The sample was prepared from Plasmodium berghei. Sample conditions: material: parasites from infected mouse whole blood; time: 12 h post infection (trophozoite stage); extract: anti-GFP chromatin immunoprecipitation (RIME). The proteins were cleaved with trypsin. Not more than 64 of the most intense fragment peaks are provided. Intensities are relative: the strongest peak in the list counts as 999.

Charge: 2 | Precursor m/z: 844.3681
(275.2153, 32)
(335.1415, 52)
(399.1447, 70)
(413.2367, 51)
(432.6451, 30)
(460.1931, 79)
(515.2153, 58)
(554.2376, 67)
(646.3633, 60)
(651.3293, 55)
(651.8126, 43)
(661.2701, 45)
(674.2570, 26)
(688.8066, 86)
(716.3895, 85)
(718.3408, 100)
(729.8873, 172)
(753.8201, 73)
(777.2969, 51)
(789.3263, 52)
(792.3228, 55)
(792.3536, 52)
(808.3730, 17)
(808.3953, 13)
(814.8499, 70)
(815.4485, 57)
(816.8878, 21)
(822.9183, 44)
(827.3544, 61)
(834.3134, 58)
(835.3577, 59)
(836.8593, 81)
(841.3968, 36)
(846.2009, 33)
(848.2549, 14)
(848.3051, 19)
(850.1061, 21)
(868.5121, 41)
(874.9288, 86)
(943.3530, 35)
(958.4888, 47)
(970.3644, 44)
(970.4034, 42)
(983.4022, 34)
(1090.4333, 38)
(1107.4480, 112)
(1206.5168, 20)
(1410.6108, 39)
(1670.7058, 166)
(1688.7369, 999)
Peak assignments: y(8) = 970.4034, y(9) = 1107.4480, y(9)(2+) = 554.2376, y(10) = 1206.5168, y(12) = 1410.6108, b(3) = 335.1415, b(6) = 718.3408, y(6)-NH3 = 661.2701, y(7)-H2O = 789.3263, y(9)-NH3 = 1090.4333, p-H2O(2+) = 835.3577
Sequences that fit:
  NYGFVHYEDEESAK (fairly high)
PTMs: none; Theoretical neutral mass: 1686.7162 Da; Error: +3.2 ppm; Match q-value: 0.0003; From protein: Polyadenylate-binding protein (PABP, A0A0Z0AZG6); Position in protein: 145-158; Protein's organism: Plasmodium berghei; Observed mass: 1686.722 Da; Stretches of unproven order: N1-Y2, Y7-K14